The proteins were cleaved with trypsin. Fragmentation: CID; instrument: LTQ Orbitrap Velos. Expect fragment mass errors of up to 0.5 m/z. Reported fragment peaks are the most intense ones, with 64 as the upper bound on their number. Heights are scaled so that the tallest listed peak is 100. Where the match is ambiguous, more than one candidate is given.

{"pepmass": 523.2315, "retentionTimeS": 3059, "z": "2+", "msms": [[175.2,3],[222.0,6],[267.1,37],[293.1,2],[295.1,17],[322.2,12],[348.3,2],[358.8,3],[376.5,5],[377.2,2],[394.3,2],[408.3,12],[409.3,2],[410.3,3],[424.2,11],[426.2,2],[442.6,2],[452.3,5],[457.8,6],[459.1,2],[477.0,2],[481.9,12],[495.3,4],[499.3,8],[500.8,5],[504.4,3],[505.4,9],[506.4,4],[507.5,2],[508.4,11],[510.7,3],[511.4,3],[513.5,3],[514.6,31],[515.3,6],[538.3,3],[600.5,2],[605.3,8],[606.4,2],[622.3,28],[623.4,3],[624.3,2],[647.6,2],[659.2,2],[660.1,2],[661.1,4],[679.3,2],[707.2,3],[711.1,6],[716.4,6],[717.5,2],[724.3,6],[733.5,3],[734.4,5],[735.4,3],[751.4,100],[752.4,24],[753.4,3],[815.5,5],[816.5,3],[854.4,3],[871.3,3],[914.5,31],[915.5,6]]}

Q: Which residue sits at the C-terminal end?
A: Arginine, symbol R.

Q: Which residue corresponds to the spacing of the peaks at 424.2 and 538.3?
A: Observed difference: 114.1. Matching residue: asparagine (N). Residue mass: 114.0.

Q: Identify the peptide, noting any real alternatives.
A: MYENWFR
Confidence: high

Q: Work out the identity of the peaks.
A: [(175.2, "y1"), (267.1, "a2"), (295.1, "b2"), (322.2, "y2"), (424.2, "b3"), (457.8, "y6^2"), (508.4, "y3"), (514.6, "precursor-H2O^2"), (538.3, "b4"), (605.3, "y4-NH3"), (606.4, "y4-NH3 isotope"), (622.3, "y4"), (623.4, "y4 isotope"), (707.2, "b5-NH3"), (724.3, "b5"), (733.5, "y5-H2O"), (734.4, "y5-NH3"), (735.4, "y5-NH3 isotope"), (751.4, "y5"), (752.4, "y5 isotope"), (854.4, "b6-NH3"), (914.5, "y6"), (915.5, "y6 isotope")]